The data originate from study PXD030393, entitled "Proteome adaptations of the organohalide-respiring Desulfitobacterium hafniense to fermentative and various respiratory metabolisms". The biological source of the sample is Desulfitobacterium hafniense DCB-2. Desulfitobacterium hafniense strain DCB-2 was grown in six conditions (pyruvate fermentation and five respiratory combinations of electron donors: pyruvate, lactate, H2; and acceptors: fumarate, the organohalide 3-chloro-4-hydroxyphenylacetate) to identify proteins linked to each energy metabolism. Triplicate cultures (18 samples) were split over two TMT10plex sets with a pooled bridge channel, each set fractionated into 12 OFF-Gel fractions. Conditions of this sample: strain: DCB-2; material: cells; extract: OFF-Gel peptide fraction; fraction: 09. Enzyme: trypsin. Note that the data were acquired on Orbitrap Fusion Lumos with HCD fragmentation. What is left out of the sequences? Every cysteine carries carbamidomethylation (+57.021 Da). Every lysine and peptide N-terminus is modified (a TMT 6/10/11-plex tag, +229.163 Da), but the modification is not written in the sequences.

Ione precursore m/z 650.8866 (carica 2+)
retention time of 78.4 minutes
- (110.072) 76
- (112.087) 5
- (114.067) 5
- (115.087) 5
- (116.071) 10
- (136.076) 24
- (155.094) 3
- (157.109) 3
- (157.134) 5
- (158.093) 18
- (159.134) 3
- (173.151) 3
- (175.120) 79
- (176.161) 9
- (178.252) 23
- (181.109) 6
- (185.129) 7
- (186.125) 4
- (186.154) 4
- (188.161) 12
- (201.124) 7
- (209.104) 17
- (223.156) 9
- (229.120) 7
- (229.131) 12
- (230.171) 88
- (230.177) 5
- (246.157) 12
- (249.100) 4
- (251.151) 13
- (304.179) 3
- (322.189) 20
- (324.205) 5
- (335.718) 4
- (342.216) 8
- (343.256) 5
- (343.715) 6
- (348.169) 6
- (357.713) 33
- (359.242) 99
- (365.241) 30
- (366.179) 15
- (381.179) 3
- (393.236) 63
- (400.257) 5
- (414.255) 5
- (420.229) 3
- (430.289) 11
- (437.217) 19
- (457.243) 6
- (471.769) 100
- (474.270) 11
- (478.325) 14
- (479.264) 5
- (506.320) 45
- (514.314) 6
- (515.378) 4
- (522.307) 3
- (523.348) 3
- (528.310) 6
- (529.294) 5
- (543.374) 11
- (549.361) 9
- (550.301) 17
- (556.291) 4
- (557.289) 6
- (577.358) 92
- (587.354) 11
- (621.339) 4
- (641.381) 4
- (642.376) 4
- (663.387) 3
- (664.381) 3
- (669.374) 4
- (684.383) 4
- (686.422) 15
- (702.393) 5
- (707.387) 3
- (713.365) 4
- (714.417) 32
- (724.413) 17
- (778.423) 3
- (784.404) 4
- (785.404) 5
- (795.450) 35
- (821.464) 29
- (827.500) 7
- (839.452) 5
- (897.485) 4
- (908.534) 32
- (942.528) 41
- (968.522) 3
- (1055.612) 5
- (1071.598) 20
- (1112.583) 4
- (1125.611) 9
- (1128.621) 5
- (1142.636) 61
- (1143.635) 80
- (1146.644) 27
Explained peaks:
m/z 110.072: imm. H
m/z 112.087: imm. R-NH3
m/z 136.076: imm. Y
m/z 157.109: y1-H2O
m/z 157.134: internal IA-CO
m/z 158.093: y1-NH3
m/z 175.120: y1
m/z 181.109: internal AH-CO
m/z 185.129: internal IA
m/z 201.124: internal LD-CO
m/z 209.104: internal AH
m/z 223.156: internal HL-CO
m/z 229.120: internal LD
m/z 229.131: y2-NH3
m/z 230.171: tag ion
m/z 246.157: y2
m/z 251.151: internal HL
m/z 322.189: internal IAH
m/z 342.216: y3-NH3
m/z 357.713: b4++
m/z 359.242: y3
m/z 365.241: a1
m/z 366.179: internal HLD
m/z 393.236: b1
m/z 414.255: b5++
m/z 437.217: internal AHLD
m/z 457.243: y4-NH3
m/z 471.769: b6++
m/z 474.270: y4
m/z 478.325: a2
m/z 479.264: internal HLDL
m/z 506.320: b2
m/z 528.310: b7++
m/z 549.361: a3
m/z 577.358: b3
m/z 587.354: y5
m/z 642.376: parent-NH3++
m/z 686.422: a4
m/z 707.387: y6-NH3
m/z 714.417: b4
m/z 724.413: y6
m/z 778.423: y7-NH3
m/z 795.450: y7
m/z 827.500: b5
m/z 908.534: y8
m/z 942.528: b6
m/z 1055.612: b7
Matches:
- YIAHLDLAR 99%
Molecular formula: C57[13C]4H98N15[15N]O15
Error: +6.5 ppm
Bond coverage: 8 of 8
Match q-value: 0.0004
Protein match: Radical sam protein, putative (Dhaf_4340, B8FUS5)
Protein positions: 18-26
Taxon: Desulfitobacterium hafniense
Observed mass: 1299.759 Da